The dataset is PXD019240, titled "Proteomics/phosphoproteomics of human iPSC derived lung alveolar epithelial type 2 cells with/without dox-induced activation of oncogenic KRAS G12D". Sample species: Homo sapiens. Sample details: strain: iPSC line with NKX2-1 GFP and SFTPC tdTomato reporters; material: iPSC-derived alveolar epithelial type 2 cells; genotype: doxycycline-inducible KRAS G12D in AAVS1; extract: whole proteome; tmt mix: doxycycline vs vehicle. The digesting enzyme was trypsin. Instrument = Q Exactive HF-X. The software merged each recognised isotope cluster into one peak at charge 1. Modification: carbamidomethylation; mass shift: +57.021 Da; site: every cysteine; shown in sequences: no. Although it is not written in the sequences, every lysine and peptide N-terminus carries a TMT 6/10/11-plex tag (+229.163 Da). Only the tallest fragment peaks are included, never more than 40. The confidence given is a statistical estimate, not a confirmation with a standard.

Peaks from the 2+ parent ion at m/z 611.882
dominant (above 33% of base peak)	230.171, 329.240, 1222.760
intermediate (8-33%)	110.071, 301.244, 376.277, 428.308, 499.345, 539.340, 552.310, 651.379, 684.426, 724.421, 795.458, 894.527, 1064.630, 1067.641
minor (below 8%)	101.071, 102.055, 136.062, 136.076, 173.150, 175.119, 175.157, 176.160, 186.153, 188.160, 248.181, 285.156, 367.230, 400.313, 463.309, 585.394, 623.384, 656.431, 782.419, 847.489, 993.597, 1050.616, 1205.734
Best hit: VVANAYK
How sure: high, 95%
Mods: only the fixed ones | Molecular formula: C51[13C]8H97N11[15N]2O14 | Theoretical neutral mass: 1221.7487 Da | Bond coverage: 5 of 6 | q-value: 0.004 | Organism: Homo sapiens | Measured neutral mass: 1221.749 Da
What each peak is:
* 136.076 = Imm-Y
* 230.171 = intact tag
* 285.156 = VAN internal
* 301.244 = a1
* 329.240 = b1
* 376.277 = y1
* 400.313 = a2
* 428.308 = b2
* 499.345 = b3
* 539.340 = y2
* 656.431 = a5
* 684.426 = b5
* 724.421 = y4
* 795.458 = y5
* 847.489 = b6
* 894.527 = y6
* 1222.760 = parent